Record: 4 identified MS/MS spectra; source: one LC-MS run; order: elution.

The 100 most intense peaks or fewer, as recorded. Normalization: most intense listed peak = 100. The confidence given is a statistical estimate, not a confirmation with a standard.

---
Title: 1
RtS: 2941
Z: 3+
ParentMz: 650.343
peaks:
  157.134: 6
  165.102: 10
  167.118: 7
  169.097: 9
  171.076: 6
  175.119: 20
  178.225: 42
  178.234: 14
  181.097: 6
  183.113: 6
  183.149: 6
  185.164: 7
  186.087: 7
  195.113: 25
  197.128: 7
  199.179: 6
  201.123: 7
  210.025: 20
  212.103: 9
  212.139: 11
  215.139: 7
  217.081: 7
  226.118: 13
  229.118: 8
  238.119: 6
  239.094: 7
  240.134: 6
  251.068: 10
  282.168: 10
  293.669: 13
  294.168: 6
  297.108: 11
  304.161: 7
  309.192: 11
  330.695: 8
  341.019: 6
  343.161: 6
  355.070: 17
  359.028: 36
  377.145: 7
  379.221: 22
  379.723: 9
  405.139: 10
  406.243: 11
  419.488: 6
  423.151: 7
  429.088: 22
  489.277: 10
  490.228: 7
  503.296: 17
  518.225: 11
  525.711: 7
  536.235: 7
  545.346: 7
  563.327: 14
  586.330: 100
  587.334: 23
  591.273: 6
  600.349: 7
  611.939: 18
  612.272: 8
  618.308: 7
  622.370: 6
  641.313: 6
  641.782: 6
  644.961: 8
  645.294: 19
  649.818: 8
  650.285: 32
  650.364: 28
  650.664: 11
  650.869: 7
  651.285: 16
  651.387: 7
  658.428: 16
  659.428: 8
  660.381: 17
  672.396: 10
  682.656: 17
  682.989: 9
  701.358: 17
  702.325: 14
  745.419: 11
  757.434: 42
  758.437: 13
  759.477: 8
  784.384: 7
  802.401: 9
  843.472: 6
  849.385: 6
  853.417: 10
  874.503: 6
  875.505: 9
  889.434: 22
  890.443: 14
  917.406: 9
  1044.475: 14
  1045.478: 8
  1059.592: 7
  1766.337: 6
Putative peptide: KIGFVITDGQSTDPNSLR picked at isotope +1 [99%]
Elemental formula: C84H138N24O29; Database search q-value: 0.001
Ions assigned: 175.119 is y1 | 293.669 is y5^2 | 294.168 is y5^2 iso1 | 489.277 is y4 | 545.346 is b5 | 586.330 is y5 | 587.334 is y5 iso1 | 658.428 is b6 | 659.428 is b6 iso1 | 701.358 is y6 | 759.477 is b7 | 802.401 is y7 | 874.503 is b8 | 875.505 is b8 iso1 | 889.434 is y8 | 890.443 is y8 iso1 | 1059.592 is b10

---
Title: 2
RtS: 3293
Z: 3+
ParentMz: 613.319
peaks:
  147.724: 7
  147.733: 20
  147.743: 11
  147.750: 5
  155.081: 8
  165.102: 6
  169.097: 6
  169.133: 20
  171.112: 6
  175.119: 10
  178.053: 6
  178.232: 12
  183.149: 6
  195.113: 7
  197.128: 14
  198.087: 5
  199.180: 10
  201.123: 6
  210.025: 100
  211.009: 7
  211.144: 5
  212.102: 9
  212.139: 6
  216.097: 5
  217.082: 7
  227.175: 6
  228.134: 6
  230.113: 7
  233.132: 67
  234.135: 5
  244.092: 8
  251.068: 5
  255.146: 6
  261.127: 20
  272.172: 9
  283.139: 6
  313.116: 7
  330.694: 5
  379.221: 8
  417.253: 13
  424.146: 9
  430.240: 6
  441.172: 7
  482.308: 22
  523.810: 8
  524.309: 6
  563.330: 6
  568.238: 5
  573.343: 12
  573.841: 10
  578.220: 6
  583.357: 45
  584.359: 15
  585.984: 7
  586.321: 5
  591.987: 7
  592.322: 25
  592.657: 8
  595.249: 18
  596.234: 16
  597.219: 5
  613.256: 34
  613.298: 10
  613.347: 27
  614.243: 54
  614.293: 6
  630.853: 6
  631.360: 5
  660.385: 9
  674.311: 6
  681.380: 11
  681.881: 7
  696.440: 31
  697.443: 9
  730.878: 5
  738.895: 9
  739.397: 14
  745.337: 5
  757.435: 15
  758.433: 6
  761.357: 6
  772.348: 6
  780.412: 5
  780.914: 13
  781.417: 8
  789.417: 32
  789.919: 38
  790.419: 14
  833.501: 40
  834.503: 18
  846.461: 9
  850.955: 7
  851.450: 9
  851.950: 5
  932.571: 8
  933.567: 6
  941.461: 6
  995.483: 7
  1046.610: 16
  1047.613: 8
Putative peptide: M[+15.9949]LTN[+0.9840]TDVNVHITPLPR [90%]
Elemental formula: C79H132N22O26S
Ions assigned: 175.119 is y1 | 197.128 is b2-64 | 233.132 is a2 | 234.135 is a2 iso1 | 255.146 is y2-17 | 261.127 is b2 | 272.172 is y2 | 417.253 is y7^2 | 482.308 is y4 | 523.810 is y9^2 | 524.309 is y9^2 iso1 | 573.343 is y10^2 | 573.841 is y10^2 iso1 | 583.357 is y5 | 584.359 is y5 iso1 | 591.987 is precursor-64^3 | 630.853 is y11^2 | 631.360 is y11^2 iso1 | 681.380 is y12^2 | 681.881 is y12^2 iso1 | 696.440 is y6 | 697.443 is y6 iso1 | 738.895 is y13^2 | 739.397 is y13^2 iso1 | 780.412 is y14-18^2 | 789.417 is y14^2 | 789.919 is y14^2 iso1 | 790.419 is y14^2 iso2 | 833.501 is y7 | 834.503 is y7 iso1 | 932.571 is y8 | 933.567 is y8 iso1 | 941.461 is b9-64 | 1046.610 is y9 | 1047.613 is y9 iso1

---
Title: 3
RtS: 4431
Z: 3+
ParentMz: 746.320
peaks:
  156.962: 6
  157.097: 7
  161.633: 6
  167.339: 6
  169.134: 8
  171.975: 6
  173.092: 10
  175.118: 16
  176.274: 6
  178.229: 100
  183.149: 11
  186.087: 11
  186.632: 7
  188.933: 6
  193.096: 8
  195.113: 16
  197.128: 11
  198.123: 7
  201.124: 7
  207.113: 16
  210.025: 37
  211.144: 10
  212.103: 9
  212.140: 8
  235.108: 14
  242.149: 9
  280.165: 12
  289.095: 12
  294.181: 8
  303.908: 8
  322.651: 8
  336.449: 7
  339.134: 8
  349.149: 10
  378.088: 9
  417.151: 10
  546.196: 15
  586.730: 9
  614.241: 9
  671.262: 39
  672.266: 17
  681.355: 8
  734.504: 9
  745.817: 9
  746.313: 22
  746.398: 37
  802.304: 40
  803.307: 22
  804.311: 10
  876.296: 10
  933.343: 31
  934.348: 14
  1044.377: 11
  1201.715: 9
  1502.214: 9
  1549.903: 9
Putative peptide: YANPSLLQC[+57.0215]QQMMGC[+57.0215]C[+57.0215]FK picked at isotope +1 [90%]
Elemental formula: C93H146N26O28S5; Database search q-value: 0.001
Ions assigned: 207.113 is a2 | 235.108 is b2 | 294.181 is y2 | 349.149 is b3 | 378.088 is GC[+57.0215]C[+57.0215] internal | 417.151 is QC[+57.0215]Q internal | 614.241 is y4 | 671.262 is y5 | 672.266 is y5 iso1 | 802.304 is y6 | 803.307 is y6 iso1 | 804.311 is y6 iso2 | 933.343 is y7 | 934.348 is y7 iso1 | 1044.377 is y8-17

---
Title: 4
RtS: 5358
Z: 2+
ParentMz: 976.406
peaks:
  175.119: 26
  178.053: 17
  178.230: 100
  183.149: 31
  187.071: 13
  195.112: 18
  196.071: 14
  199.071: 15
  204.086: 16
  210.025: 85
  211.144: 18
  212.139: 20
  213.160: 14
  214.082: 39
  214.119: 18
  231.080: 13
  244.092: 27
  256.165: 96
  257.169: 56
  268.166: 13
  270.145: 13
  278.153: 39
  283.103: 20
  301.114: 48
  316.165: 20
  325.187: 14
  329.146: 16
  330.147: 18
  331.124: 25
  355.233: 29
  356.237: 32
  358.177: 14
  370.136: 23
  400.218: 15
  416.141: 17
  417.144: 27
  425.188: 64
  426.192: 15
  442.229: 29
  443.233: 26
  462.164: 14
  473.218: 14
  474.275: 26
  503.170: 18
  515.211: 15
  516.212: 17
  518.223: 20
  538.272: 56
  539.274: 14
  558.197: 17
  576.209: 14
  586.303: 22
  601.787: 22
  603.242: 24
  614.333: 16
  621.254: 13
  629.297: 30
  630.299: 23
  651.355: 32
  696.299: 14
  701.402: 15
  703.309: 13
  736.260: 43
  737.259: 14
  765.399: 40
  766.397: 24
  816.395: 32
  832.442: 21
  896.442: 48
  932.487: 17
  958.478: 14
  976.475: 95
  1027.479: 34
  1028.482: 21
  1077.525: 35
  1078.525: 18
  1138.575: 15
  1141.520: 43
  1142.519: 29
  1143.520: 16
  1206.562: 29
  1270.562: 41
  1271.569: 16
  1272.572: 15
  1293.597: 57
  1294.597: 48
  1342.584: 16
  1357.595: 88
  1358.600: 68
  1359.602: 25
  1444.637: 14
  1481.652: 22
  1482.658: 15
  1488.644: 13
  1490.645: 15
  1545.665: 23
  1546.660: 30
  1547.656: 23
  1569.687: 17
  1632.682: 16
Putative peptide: GSSSSGMSENMMNM[+15.9949]LLMK picked at isotope +1 [95%]
Elemental formula: C75H131N21O29S5; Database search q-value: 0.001
Ions assigned: 214.082 is b3-18 | 278.153 is y2 | 301.114 is b4-18 | 331.124 is SEN internal | 462.164 is MSEN internal | 576.209 is b7-18 | 651.355 is y5 | 701.402 is y6-64 | 765.399 is y6 | 766.397 is y6 iso1 | 832.442 is y7-64 | 896.442 is y7 | 1027.479 is y8 | 1028.482 is y8 iso1 | 1077.525 is y9-64 | 1078.525 is y9-64 iso1 | 1141.520 is y9 | 1142.519 is y9 iso1 | 1143.520 is y9 iso2 | 1206.562 is y10-64 | 1270.562 is y10 | 1271.569 is y10 iso1 | 1272.572 is y10 iso2 | 1293.597 is y11-64 | 1294.597 is y11-64 iso1 | 1357.595 is y11 | 1358.600 is y11 iso1 | 1359.602 is y11 iso2 | 1481.652 is y13-64 | 1482.658 is y13-64 iso1 | 1488.644 is y12 | 1545.665 is y13 | 1546.660 is y13 iso1 | 1547.656 is y13 iso2 | 1632.682 is y14

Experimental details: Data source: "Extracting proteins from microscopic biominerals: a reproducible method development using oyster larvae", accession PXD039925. The sample originates from Magallana hongkongensis. Method development for extracting proteins from microscopic biominerals, using the larval shells of the Hong Kong oyster. Shell proteins were extracted and analysed by bottom-up proteomics to establish a reproducible workflow. Experimental condition: material: larval shell; time: larva. The protease here was trypsin. Run on Orbitrap Fusion Lumos, fragmented with HCD.